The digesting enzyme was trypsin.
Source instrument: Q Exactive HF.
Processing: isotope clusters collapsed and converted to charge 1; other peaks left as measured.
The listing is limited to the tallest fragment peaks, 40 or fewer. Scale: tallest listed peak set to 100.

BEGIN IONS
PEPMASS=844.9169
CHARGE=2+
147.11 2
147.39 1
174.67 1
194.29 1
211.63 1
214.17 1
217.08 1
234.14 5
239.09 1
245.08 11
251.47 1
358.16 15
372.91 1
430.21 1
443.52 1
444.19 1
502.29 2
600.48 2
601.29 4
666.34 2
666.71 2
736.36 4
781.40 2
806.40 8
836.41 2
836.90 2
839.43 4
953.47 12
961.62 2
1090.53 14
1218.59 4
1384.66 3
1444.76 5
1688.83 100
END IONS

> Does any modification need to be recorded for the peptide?
None to report.

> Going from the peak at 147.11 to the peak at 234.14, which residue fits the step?
The distance between the peaks is 87.03, which fits the residue mass of serine (S), 87.03.

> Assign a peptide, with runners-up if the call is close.
DELLQHFSATNQASK
Confidence in the match: confident
Other contenders: none

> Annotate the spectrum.
y1 = 147.11; a2 = 217.08; y2 = 234.14; b2 = 245.08; b3 = 358.16; y11-NH3++ = 601.29; y12++ = 666.34; b6 = 736.36; y8 = 806.40; y9 = 953.47; y10 = 1090.53; y11 = 1218.59; b12 = 1384.66; y13 = 1444.76; p = 1688.83

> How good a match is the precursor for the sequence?
Calculation gives m/z 844.9156, hence an error of +1.6 ppm.

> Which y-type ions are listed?
y1, y2, y8, y9, y10, y11, y12 and y13.

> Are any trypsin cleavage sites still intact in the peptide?
No missed sites.